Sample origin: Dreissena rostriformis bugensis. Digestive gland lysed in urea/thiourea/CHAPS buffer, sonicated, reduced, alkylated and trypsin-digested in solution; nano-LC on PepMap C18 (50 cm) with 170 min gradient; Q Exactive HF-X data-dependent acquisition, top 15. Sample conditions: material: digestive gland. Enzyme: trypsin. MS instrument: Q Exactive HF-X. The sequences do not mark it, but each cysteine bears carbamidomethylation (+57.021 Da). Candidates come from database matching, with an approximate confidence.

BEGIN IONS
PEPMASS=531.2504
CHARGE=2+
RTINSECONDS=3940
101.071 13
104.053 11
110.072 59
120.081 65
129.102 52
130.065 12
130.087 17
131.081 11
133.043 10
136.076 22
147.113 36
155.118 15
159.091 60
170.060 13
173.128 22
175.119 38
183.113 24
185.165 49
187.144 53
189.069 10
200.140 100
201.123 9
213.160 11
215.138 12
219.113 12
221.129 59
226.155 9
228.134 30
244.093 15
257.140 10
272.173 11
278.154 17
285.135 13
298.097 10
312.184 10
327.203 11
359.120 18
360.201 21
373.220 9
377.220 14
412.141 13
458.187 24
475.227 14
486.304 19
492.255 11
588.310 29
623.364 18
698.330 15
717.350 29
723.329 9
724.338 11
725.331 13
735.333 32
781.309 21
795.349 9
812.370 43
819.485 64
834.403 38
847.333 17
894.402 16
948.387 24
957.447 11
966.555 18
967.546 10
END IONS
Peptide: SAWEIDQGR (prob. 90%)
Formula: C45H68N14O16 | Theoretical neutral mass: 1060.4938 Da | Error: -7.1 ppm | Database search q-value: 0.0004 | Precursor neutral mass: 1060.486 Da
Fragment ions: imm. W (159.091), b7-H2O (812.370), y1 (175.119), y5 (588.310), y6 (717.350), y3 (360.201), y4 (475.227), imm. Q (101.071), y8-NH3 (957.447), a2 (131.081)
Another precursor seems to contribute: NLVNEDVMK, 2+, precursor 531.27. Ions: y1 (147.113), b2 (228.134), y2 (278.154), b3 (327.203), y3 (377.220), y6 (735.333), y7 (834.403)